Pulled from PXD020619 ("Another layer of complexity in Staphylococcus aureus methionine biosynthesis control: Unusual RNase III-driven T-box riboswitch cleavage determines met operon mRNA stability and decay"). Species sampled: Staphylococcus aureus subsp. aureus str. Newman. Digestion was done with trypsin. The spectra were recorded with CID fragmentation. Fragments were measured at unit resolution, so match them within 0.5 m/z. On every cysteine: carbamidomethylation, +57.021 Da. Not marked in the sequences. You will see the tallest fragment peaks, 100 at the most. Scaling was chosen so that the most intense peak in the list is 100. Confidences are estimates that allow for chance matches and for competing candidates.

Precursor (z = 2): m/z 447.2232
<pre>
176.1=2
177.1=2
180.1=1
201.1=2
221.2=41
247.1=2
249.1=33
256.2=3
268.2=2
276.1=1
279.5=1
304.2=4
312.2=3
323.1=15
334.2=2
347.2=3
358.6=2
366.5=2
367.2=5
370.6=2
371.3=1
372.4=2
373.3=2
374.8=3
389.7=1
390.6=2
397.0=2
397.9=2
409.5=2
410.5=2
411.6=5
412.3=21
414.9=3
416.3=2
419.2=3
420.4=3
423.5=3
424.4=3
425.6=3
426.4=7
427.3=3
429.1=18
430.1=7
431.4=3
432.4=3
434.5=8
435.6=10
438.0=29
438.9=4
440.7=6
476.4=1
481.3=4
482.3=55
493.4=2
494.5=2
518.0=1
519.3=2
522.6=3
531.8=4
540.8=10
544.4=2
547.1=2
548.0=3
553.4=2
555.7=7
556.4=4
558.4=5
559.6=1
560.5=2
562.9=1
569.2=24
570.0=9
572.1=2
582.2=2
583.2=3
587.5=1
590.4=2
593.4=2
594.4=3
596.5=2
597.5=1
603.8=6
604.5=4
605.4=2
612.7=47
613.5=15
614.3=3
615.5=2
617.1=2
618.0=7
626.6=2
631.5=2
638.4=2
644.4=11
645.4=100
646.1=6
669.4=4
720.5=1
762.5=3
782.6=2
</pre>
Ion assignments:
221.2	a2
249.1	b2
256.2	y2
323.1	y5^2
412.3	b3
438.0	precursor-H2O^2
482.3	y4
638.4	b5
645.4	y5
Candidate sequences: {"TFYPEAR(+10.01)": "85%"}
Molecular formula: C35[13C]6H58N6[15N]4O12
Explained intensity: 44%
Cleavages seen: 3 of 6
Taxon: Staphylococcus aureus
Order not fixed by the main ion series: T1-F2, P4-E5, A6-R7